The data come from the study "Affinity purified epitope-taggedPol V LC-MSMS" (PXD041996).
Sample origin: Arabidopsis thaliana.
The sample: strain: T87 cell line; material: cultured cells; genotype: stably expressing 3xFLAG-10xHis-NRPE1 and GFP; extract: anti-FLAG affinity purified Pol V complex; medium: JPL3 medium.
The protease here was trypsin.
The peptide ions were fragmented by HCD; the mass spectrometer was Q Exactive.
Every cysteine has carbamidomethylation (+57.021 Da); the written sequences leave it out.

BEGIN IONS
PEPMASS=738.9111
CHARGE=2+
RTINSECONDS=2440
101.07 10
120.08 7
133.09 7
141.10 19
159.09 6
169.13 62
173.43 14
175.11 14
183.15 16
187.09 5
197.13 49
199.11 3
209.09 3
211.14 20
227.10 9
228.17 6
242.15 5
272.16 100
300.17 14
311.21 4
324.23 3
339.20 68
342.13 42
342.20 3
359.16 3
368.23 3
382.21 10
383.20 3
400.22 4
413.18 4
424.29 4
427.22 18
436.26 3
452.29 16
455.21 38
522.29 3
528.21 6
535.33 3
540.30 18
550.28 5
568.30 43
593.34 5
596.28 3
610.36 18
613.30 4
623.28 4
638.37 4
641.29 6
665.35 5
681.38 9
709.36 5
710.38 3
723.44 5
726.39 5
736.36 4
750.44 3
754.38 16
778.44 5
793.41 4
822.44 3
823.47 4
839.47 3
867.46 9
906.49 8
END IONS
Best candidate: IWPEDILPLQPVG
Confidence in the match: near certain
Modifications: none; Elemental formula: C71H109N15O19; Calculated monoisotopic mass: 1475.8024 Da; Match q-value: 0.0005; Cleavage: one end was not made by the enzyme; Order not shown by the fragments: I1-W2, P3-D5, P8-L9, V12-G13
Ions assigned: {"y3+": 272.16, "internal PLQ": 339.20, "internal PEDIL": 568.30, "internal PED": 342.13, "internal PEDI": 455.21, "y6+": 610.36, "internal LPLQ": 452.29, "b6+": 754.38, "b2+": 300.17, "y2+": 175.11, "y4-H2O+": 382.21, "immonium Q": 101.07, "b7+": 867.46, "b5+": 641.29, "internal WPED": 528.21, "immonium W": 159.09, "internal PEDILP": 665.35, "y6-NH3+": 593.34, "a6+": 726.39, "y7+": 723.44, "y4+": 400.22, "a5+": 613.30, "b5-H2O+": 623.28, "internal WPE": 413.18, "b6-H2O+": 736.36, "internal PLQPV": 535.33, "internal PLQP": 436.26, "a7+": 839.47, "y4-NH3+": 383.20, "internal ILP": 324.23}